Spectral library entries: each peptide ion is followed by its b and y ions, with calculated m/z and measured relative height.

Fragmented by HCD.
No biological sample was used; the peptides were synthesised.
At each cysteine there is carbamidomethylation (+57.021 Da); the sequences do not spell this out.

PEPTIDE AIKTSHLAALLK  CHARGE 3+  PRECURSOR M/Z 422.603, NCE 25
147.113	30	y1
185.128	17	b2
260.197	8	y2
319.685	18	b6(2+)
376.227	8	b7(2+)
411.745	8	b8(2+)
444.318	5	y4
447.264	15	b9(2+)
477.293	20	y9(2+)
503.806	8	b10(2+)
515.355	24	y5
541.340	100	y10(2+)
628.439	17	y6
638.362	14	b6
822.483	4	b8
953.578	5	y9

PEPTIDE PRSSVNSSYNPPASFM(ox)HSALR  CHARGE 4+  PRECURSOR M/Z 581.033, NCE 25
175.119	3	y1
321.172	2	b6(2+)
364.688	4	b7(2+)
408.204	5	b8(2+)
410.541	24	y11(3+)
448.556	5	y12(3+)
489.736	3	b9(2+)
502.910	3	y13(3+)
527.294	5	b5
546.757	18	b10(2+)
566.782	31	y10(2+)
595.283	2	b11(2+)
615.308	100	y11(2+)
641.337	9	b6
672.330	30	y12(2+)
679.328	5	b13(2+)
728.369	6	b7
753.862	5	y13(2+)
797.378	13	y14(2+)
815.401	16	b8
978.464	8	b9
1092.507	4	b10
1132.557	4	y10

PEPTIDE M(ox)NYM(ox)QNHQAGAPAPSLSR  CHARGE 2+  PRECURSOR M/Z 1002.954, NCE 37
175.119	19	y1
262.086	16	b2
262.151	12	y2
425.149	15	b3
559.320	42	y5
596.315	7	y12(2+)
630.357	6	y6
727.410	100	y7
798.447	17	y8
855.468	60	y9
926.505	71	y10
1054.564	53	y11
1191.623	33	y12
1305.666	20	y13
1433.724	13	y14

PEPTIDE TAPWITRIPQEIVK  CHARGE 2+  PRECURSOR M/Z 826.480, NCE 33
147.113	32	y1
173.092	10	b2
246.181	36	y2
270.145	5	b3
359.265	11	y3
456.224	4	b4
488.308	6	y4
569.308	4	b5
598.872	1	y10(2+)
616.366	1	y5
647.351	11	b11(2+)
691.911	2	y11(2+)
703.893	4	b12(2+)
713.419	24	y6
740.438	100	y12(2+)
753.427	2	b13(2+)
775.956	9	y13(2+)
939.541	22	b8
982.604	4	y8
1083.652	16	y9
1164.652	4	b10
1196.736	11	y10
1293.695	31	b11
1382.815	7	y11
1406.779	15	b12
1479.868	12	y12
1505.848	9	b13